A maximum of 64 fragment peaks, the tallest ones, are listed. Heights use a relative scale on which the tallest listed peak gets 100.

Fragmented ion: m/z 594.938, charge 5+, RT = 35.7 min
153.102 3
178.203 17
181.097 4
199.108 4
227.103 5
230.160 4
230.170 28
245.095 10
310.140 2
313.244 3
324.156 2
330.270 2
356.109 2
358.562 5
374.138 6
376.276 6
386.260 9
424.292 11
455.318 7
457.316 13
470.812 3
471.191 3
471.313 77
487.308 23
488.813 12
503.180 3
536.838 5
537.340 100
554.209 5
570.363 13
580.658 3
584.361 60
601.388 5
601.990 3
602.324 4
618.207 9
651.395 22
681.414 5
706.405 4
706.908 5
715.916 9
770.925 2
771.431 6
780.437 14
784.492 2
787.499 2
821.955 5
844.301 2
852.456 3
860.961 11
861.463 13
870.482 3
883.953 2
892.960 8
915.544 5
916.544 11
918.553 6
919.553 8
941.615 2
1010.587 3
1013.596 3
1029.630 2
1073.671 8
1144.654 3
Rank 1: K[TMT6plex]EPK[TMT6plex]PEPM[Oxidation]EEDLPENK[TMT6plex]K[TMT6plex]
Assignment confidence: fairly high
Modifications: a TMT 6/10/11-plex tag on K1, a TMT 6/10/11-plex tag on K4, oxidation on M8, a TMT 6/10/11-plex tag on K16 and a TMT 6/10/11-plex tag on K17 | Matched intensity: 73% | Bonds covered: 12 of 16 | Protein match: Stress-induced-phosphoprotein 1 (Stip1, Q60864) | Protein positions: 207-223 | Organism: Mus musculus | Observed mass: 2969.654 Da | Stretches of unproven order: K1-E2, P5-E6, P7-M8, N15-K16
Peak assignments:
153.102 3 ?
178.203 17 ?
181.097 4 ?
199.108 4 internal-EP-CO
227.103 5 internal-EP
230.160 4 ?
230.170 28 tag ion
245.095 10 internal-PM[Oxidation]
310.140 2 ?
313.244 3 ?
324.156 2 internal-PEP
330.270 2 a(1)
356.109 2 ?
358.562 5 y(5)^3+
374.138 6 internal-EPM[Oxidation]
376.276 6 y(1)
386.260 9 ?
424.292 11 y(3)^2+
455.318 7 internal-PK[TMT6plex]
457.316 13 ?
470.812 3 ?
471.191 3 internal-PEPM[Oxidation]
471.313 77 b(4)^2+
487.308 23 b(2)
488.813 12 y(4)^2+
503.180 3 internal-EPM[Oxidation]E
536.838 5 ?
537.340 100 y(5)^2+
554.209 5 ?
570.363 13 ?
580.658 3 ?
584.361 60 b(3)
601.388 5 ?
601.990 3 y(11)^3+
602.324 4 y(11)^3+ isotope
618.207 9 internal-PM[Oxidation]EED
651.395 22 y(7)^2+
681.414 5 internal-EPK[TMT6plex]P
706.405 4 b(8)^2+
706.908 5 y(8)-H2O^2+
715.916 9 y(8)^2+
770.925 2 b(9)^2+
771.431 6 y(9)-H2O^2+
780.437 14 y(9)^2+
784.492 2 ?
787.499 2 ?
821.955 5 ?
844.301 2 ?
852.456 3 ?
860.961 11 ?
861.463 13 ?
870.482 3 ?
883.953 2 b(11)-H2O^2+
892.960 8 b(11)^2+
915.544 5 ?
916.544 11 ?
918.553 6 ?
919.553 8 ?
941.615 2 b(4)
1010.587 3 ?
1013.596 3 ?
1029.630 2 ?
1073.671 8 y(5)
1144.654 3 ?

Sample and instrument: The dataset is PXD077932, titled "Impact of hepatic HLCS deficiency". The sample derives from Mus musculus. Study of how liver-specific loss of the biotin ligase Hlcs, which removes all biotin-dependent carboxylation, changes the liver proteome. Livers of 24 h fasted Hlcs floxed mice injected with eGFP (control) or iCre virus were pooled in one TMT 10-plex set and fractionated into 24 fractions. Experimental condition: run type: fraction series; material: liver; genotype: Hlcs floxed; time: 24 h fasted; tmt mix: eGFP-injected control and iCre-injected Hlcs liver knockout; fraction: 13. The digestion used trypsin. Data were collected with HCD fragmentation on Orbitrap Fusion Lumos.